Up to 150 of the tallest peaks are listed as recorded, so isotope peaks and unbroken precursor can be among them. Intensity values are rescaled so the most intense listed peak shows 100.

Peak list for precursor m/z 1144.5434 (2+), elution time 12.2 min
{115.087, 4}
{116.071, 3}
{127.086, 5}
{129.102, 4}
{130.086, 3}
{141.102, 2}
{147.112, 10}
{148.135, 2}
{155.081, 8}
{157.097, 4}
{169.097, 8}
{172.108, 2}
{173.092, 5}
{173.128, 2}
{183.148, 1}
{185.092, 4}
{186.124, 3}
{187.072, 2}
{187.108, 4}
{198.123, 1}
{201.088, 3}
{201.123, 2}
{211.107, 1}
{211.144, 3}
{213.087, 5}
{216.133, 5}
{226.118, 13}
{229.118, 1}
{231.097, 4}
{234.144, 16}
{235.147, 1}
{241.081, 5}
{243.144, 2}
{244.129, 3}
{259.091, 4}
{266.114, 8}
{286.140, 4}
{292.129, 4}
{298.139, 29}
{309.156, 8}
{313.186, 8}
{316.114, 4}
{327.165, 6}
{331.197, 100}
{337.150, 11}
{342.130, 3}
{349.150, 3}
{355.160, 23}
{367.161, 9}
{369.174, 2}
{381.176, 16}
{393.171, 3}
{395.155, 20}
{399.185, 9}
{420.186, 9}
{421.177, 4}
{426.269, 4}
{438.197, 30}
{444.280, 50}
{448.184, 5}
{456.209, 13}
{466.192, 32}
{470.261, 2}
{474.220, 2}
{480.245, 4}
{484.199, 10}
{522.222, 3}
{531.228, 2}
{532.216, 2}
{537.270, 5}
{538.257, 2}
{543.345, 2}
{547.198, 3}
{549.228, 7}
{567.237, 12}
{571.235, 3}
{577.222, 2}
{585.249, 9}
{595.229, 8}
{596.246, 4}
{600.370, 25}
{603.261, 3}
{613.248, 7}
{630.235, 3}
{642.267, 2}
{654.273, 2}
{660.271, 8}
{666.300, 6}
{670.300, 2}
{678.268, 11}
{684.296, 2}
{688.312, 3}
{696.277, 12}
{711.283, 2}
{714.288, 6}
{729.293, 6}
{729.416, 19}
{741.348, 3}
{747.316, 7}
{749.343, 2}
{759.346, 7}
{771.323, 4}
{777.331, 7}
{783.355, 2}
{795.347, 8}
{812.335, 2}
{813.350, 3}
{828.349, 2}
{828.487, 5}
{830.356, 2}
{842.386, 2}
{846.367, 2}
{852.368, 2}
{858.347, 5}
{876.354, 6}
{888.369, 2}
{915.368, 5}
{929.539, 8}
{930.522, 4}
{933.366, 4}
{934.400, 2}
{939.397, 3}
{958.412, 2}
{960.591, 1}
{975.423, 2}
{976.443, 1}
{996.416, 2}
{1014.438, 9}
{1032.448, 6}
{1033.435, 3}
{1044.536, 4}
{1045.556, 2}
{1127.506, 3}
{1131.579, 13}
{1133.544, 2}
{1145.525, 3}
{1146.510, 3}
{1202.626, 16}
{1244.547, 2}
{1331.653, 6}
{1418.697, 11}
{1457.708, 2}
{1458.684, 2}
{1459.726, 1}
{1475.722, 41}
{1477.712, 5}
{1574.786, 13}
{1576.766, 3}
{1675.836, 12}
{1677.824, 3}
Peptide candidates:
1. EEGPAETVGSEASDTVEGVLPSK	0.99
Mods: none
Monoisotopic mass: 2287.0703 Da
Error: +0.8 ppm
Matched intensity: 64%
Backbone bonds with an ion: 19 of 22
Stretches of unproven order: P4-A5, S13-D14
Interpreted peaks: 127.086 is int GP-CO | 129.102 is y1-H2O | 130.086 is y1-NH3 | 141.102 is int PA-CO | 147.112 is y1 | 155.081 is int GP | 157.097 is int VG | 169.097 is int PA | 173.092 is int AE-CO | 173.128 is int TV-CO | 183.148 is int LP-CO | 185.092 is int PS | 187.072 is int EG | 201.088 is int AE | 201.123 is int TV | 211.107 is int VE-H2O | 211.144 is int LP | 216.133 is y2-H2O | 226.118 is int GPA | 229.118 is int VE | 231.097 is a2 | 234.144 is y2 | 235.147 is y2 iso1 | 241.081 is b2-H2O | 244.129 is int VGS | 259.091 is b2 | 286.140 is int VEG | 298.139 is int PAE | 313.186 is y3-H2O | 316.114 is b3 | 331.197 is y3 | 355.160 is int EGPA | 395.155 is b4-H2O | 399.185 is int PAET | 426.269 is y4-H2O | 444.280 is y4 | 456.209 is a5 | 466.192 is b5-H2O | 484.199 is b5 | 543.345 is y5 | 585.249 is a6 | 595.229 is b6-H2O | 600.370 is y6 | 613.248 is b6 | 696.277 is b7-H2O | 714.288 is b7 | 729.416 is y7 | 795.347 is b8-H2O | 813.350 is b8 | 828.487 is y8 | 852.368 is b9-H2O | 929.539 is y9 | 939.397 is b10-H2O | 1131.579 is y11 | 1202.626 is y12 | 1331.653 is y13 | 1418.697 is y14 | 1457.708 is y15-H2O | 1458.684 is y15-NH3 | 1475.722 is y15 | 1574.786 is y16 | 1675.836 is y17

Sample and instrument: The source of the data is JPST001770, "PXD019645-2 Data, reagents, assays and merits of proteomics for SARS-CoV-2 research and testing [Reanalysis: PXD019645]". Proteolytic enzyme: trypsin. MS used: Orbitrap Fusion Lumos.